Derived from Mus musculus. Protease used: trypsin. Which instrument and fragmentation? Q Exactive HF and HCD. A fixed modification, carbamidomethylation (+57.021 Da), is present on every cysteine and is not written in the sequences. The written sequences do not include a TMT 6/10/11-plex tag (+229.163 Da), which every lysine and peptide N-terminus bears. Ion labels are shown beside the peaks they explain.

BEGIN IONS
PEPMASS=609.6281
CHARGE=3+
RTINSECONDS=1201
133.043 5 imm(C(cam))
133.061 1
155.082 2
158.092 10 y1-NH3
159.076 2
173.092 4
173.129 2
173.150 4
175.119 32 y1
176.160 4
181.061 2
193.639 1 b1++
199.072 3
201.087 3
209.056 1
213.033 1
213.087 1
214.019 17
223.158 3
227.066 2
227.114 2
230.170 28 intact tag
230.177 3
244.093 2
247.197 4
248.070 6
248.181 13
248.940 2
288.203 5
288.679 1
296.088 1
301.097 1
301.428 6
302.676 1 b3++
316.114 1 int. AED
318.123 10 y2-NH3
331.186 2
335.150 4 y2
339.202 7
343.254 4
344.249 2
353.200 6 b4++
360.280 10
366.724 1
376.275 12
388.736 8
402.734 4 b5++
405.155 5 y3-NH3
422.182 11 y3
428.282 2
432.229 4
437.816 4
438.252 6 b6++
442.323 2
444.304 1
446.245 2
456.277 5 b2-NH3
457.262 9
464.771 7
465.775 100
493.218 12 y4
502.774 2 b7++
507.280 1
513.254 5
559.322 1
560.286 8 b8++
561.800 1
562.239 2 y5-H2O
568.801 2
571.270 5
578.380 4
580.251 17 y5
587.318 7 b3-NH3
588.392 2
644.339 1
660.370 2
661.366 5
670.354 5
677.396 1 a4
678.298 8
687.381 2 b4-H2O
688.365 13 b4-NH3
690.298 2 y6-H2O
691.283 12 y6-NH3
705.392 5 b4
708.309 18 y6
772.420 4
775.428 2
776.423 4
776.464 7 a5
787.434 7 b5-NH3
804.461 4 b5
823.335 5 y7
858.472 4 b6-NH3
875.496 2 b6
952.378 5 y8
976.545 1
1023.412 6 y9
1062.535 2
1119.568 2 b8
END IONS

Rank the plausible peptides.
1. RSMTVAEDQSASCR - 0.99

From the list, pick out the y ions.
y1, y2, y3, y4, y5, y6, y7, y8 and y9.

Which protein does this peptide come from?
Isoform 4 of Microtubule-associated protein 4 (Map4, P27546-4), residues 351 to 364; the same sequence is also encoded elsewhere (other genes: 1).

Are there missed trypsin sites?
1 left uncut: after R1.

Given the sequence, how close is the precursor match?
The theoretical value, m/z 609.6277, yields a relative error of +0.6 ppm.